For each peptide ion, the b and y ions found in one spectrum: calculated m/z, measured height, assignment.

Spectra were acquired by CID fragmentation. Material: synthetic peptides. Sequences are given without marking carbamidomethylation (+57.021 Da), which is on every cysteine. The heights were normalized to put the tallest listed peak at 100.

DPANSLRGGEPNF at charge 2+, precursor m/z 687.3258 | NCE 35
213.087 (2.00%) b2; 280.129 (3.00%) y2
284.124 (2.00%) b3; 377.182 (52.98%) y3
377.696 (9.00%) b7^2+; 388.688 (1.00%) y7^2+
398.167 (3.00%) b4; 485.199 (5.00%) b5
488.746 (1.00%) y9^2+; 499.239 (4.00%) b10^2+
506.225 (3.00%) y4; 545.767 (2.00%) y10^2+
547.765 (5.00%) b11^2+; 563.246 (5.00%) y5
581.286 (4.00%) y11^2+; 598.283 (6.00%) b6
604.786 (23.00%) b12^2+; 620.267 (9.00%) y6
629.812 (6.00%) y12^2+; 754.384 (12.00%) b7
776.369 (8.00%) y7; 811.406 (3.00%) b8
868.427 (7.00%) b9; 889.453 (5.00%) y8
976.485 (6.00%) y9; 997.470 (100.00%) b10
1090.528 (5.00%) y10; 1161.565 (2.00%) y11

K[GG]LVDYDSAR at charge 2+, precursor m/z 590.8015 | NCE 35
175.119 (1.00%) y1; 224.611 (1.00%) y4^2+
333.188 (17.00%) y3; 356.229 (28.00%) b2
448.215 (10.00%) y4; 455.298 (45.00%) b3
570.325 (13.00%) b4; 611.278 (26.00%) y5
726.305 (64.99%) y6; 733.388 (6.00%) b5
825.374 (100.00%) y7; 848.415 (11.00%) b6
935.447 (2.00%) b7; 938.458 (8.00%) y8
1006.484 (2.00%) b8

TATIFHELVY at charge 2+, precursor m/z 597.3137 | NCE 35
182.081 (24.00%) y1; 281.150 (18.01%) y2
387.224 (1.00%) b4; 457.243 (10.00%) b8^2+
506.777 (48.00%) b9^2+; 511.271 (3.00%) y8^2+
523.276 (2.00%) y4; 660.335 (2.00%) y5
671.351 (2.00%) b6; 800.394 (1.00%) b7
807.404 (6.00%) y6; 913.478 (42.99%) b8
920.488 (3.00%) y7; 1012.546 (100.00%) b9
1021.535 (8.00%) y8

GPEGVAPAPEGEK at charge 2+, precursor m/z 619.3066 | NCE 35
284.124 (8.00%) b3; 333.177 (2.00%) y3
341.146 (3.00%) b4; 364.185 (1.00%) y7^2+
440.214 (20.00%) b5; 511.251 (42.99%) b6
559.272 (10.00%) y5; 590.796 (4.00%) y12^2+
630.309 (2.00%) y6; 679.341 (6.00%) b8
727.362 (100.00%) y7; 798.399 (83.01%) y8
897.468 (7.00%) y9; 905.436 (2.00%) b10
954.489 (15.00%) y10; 1083.532 (2.00%) y11
1091.500 (2.00%) b12

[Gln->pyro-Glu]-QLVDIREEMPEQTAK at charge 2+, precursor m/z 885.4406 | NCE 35
319.198 (2.00%) y3; 439.219 (3.00%) b4
447.256 (3.00%) y4; 483.748 (2.00%) b8^2+
549.268 (1.00%) b9^2+; 552.303 (4.00%) b5
576.299 (1.00%) y5; 597.795 (3.00%) b10^2+
609.793 (1.00%) y10^2+; 666.335 (100.00%) y11^2+
673.352 (17.00%) y6; 708.404 (3.00%) b6
723.848 (4.00%) y12^2+; 726.345 (5.00%) b12^2+
776.869 (2.00%) b13^2+; 804.392 (8.00%) y7
812.388 (2.00%) b14^2+; 829.925 (1.00%) y14^2+
837.446 (3.00%) b7; 933.435 (2.00%) y8
966.489 (15.00%) b8; 1062.477 (4.00%) y9
1097.530 (41.99%) b9; 1194.582 (1.00%) b10
1218.578 (1.00%) y10; 1323.625 (12.00%) b11
1451.683 (6.00%) b12; 1552.731 (3.00%) b13
1623.768 (6.00%) b14

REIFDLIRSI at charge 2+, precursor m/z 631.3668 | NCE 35
286.151 (3.03%) b2; 375.235 (3.03%) y3
399.235 (1.52%) b3; 488.319 (12.12%) y4
522.303 (36.35%) b8^2+; 546.303 (4.54%) b4
565.819 (25.76%) b9^2+; 601.403 (100.00%) y5
661.330 (95.46%) b5; 716.430 (3.03%) y6
774.414 (12.12%) b6; 863.499 (6.06%) y7
887.499 (15.15%) b7; 976.583 (7.57%) y8
1105.625 (6.06%) y9

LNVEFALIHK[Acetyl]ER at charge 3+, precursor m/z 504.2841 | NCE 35
228.134 (18.01%) b2; 327.203 (5.00%) b3
362.709 (1.00%) y5^2+; 419.251 (5.00%) y6^2+
454.769 (10.00%) y7^2+; 456.245 (2.00%) b4
474.267 (1.00%) y3; 528.303 (45.00%) y8^2+
592.825 (49.00%) y9^2+; 611.326 (2.00%) y4
642.359 (100.00%) y10^2+; 699.380 (21.00%) y11^2+
724.410 (1.00%) y5

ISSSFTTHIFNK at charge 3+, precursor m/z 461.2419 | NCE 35
201.123 (20.00%) b2; 261.156 (2.00%) y2
380.211 (1.00%) y6^2+; 408.224 (3.00%) y3
430.735 (3.00%) y7^2+; 431.209 (4.00%) b8^2+
504.269 (5.00%) y8^2+; 521.308 (2.00%) y4
547.785 (5.00%) y9^2+; 591.301 (2.00%) y10^2+
634.817 (100.00%) y11^2+; 658.367 (1.00%) y5
759.415 (1.00%) y6; 860.462 (1.00%) y7
861.410 (1.00%) b8

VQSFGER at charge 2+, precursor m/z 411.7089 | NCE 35
175.119 (2.00%) y1; 228.134 (48.00%) b2
315.166 (7.00%) b3; 361.183 (7.00%) y3
362.175 (11.00%) y6^2+; 462.235 (1.00%) b4
508.251 (13.00%) y4; 595.283 (100.00%) y5
723.342 (4.00%) y6

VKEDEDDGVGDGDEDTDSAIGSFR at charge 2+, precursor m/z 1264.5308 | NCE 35
409.219 (2.00%) y3; 466.241 (16.00%) y4
472.240 (6.00%) b4; 579.325 (6.00%) y5
601.283 (4.00%) b5; 650.362 (5.00%) y6
685.297 (1.00%) y13^2+; 716.310 (18.01%) b6
737.394 (66.99%) y7; 742.810 (4.00%) y14^2+
831.337 (54.00%) b7; 852.421 (8.00%) y8
888.358 (5.00%) b8; 953.469 (52.00%) y9
975.372 (1.00%) b19^2+; 987.427 (28.00%) b9
1044.448 (6.00%) b10; 1060.425 (3.00%) b21^2+
1068.496 (15.00%) y10; 1150.949 (3.00%) y22^2+
1159.475 (83.98%) b11; 1197.538 (43.99%) y11
1214.997 (6.00%) y23^2+; 1216.496 (4.00%) b12
1312.565 (5.00%) y12; 1331.523 (25.00%) b13
1369.587 (100.00%) y13; 1460.566 (6.00%) b14
1484.614 (9.00%) y14; 1541.635 (52.98%) y15
1575.593 (25.00%) b15; 1640.703 (6.00%) y16
1676.641 (2.00%) b16; 1697.725 (66.02%) y17
1791.667 (28.00%) b17; 1812.752 (22.00%) y18
1878.700 (1.00%) b18; 1927.779 (5.00%) y19
1949.737 (3.00%) b19

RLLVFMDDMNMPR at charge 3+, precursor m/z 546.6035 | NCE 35
175.119 (6.00%) y1; 259.131 (3.00%) y4^2+
272.172 (62.01%) y2; 315.210 (4.00%) b5^2+
324.651 (6.00%) y5^2+; 380.731 (18.99%) b6^2+
382.165 (10.00%) y6^2+; 383.277 (6.00%) b3
403.212 (30.00%) y3; 438.244 (17.00%) b7^2+
439.678 (17.00%) y7^2+; 482.345 (29.00%) b4
495.758 (33.01%) b8^2+; 505.199 (18.99%) y8^2+
517.255 (56.01%) y4; 561.278 (27.00%) b9^2+
578.733 (7.00%) y9^2+; 618.299 (45.00%) b10^2+
628.267 (4.00%) y10^2+; 629.413 (46.00%) b5
648.296 (15.00%) y5; 683.819 (100.00%) b11^2+
684.809 (22.00%) y11^2+; 732.346 (8.00%) b12^2+
741.351 (2.00%) y12^2+; 760.454 (17.00%) b6
763.323 (14.00%) y6; 875.481 (8.00%) b7
878.349 (18.99%) y7; 990.508 (14.00%) b8
1009.390 (3.00%) y8; 1121.548 (2.00%) b9
1235.591 (1.00%) b10

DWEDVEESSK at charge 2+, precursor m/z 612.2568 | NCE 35
234.145 (3.00%) y2; 302.114 (49.00%) b2
321.177 (9.00%) y3; 431.156 (22.00%) b3
450.219 (15.00%) y4; 461.704 (1.00%) y8^2+
546.183 (14.00%) b4; 554.743 (9.00%) y9^2+
579.262 (49.00%) y5; 645.251 (23.00%) b5
678.330 (15.00%) y6; 774.294 (9.00%) b6
793.357 (58.01%) y7; 903.337 (8.00%) b7
922.400 (100.00%) y8; 990.369 (3.00%) b8
1077.401 (1.00%) b9

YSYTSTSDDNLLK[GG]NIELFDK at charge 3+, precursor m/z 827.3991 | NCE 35
251.103 (8.00%) b2; 262.140 (5.00%) y2
326.171 (2.00%) y5^2+; 382.713 (3.00%) y6^2+
409.208 (16.00%) y3; 414.166 (5.00%) b3
439.735 (2.00%) y7^2+; 515.214 (17.00%) b4
522.292 (24.00%) y4; 560.803 (23.00%) y8^2+
602.246 (4.00%) b5; 617.346 (15.00%) y9^2+
651.335 (29.00%) y5; 673.888 (9.00%) y10^2+
703.293 (4.00%) b6; 730.909 (10.00%) y11^2+
764.419 (26.00%) y6; 788.422 (23.00%) y12^2+
790.325 (11.00%) b7; 801.868 (9.00%) b13^2+
845.936 (12.00%) y13^2+; 858.889 (7.00%) b14^2+
878.462 (39.99%) y7; 889.452 (30.00%) y14^2+
905.352 (3.00%) b8; 915.431 (14.00%) b15^2+
939.976 (58.01%) y15^2+; 979.953 (8.00%) b16^2+
983.492 (99.02%) y16^2+; 1020.379 (6.00%) b9
1034.016 (91.99%) y17^2+; 1036.495 (5.00%) b17^2+
1110.029 (5.00%) b18^2+; 1115.547 (100.00%) y18^2+
1120.600 (24.00%) y8; 1134.422 (5.00%) b10
1159.063 (32.01%) y19^2+; 1167.542 (6.00%) b19^2+
1233.684 (8.00%) y9; 1247.506 (6.00%) b11
1346.768 (2.00%) y10; 1360.590 (4.00%) b12
1460.811 (4.00%) y11